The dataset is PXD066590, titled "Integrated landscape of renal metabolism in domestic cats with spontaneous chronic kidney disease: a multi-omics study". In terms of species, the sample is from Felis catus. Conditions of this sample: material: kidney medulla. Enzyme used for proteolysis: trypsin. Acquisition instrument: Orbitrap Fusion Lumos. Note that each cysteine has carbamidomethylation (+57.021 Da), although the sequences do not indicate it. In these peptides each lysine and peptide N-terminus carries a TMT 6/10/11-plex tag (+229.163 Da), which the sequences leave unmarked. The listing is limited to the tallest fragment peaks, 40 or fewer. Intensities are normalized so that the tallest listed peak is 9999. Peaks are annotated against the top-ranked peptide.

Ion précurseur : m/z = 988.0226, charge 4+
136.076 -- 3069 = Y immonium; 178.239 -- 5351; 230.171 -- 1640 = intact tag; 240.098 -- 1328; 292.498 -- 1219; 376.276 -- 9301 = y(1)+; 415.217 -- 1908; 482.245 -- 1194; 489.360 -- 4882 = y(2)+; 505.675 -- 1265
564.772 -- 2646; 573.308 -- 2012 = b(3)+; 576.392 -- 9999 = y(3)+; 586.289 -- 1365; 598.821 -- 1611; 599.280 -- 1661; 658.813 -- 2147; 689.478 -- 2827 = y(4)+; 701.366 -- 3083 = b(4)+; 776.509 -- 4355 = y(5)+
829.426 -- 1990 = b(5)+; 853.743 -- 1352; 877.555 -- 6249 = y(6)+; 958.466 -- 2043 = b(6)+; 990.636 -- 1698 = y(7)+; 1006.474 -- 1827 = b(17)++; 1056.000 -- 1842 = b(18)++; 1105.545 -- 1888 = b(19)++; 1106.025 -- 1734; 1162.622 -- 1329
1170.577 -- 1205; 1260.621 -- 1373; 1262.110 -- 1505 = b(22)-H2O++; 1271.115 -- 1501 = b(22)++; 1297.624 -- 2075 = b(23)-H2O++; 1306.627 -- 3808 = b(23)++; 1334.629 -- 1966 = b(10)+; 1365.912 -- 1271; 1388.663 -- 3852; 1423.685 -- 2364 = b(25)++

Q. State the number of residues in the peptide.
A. Residues: 33.

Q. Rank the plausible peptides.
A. DDLQQESTSTPSPSTAHVVETTAYALLTSLSLK (confidence 99%)

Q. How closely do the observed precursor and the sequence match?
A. m/z (calc) = 988.0228; error = -0.2 ppm.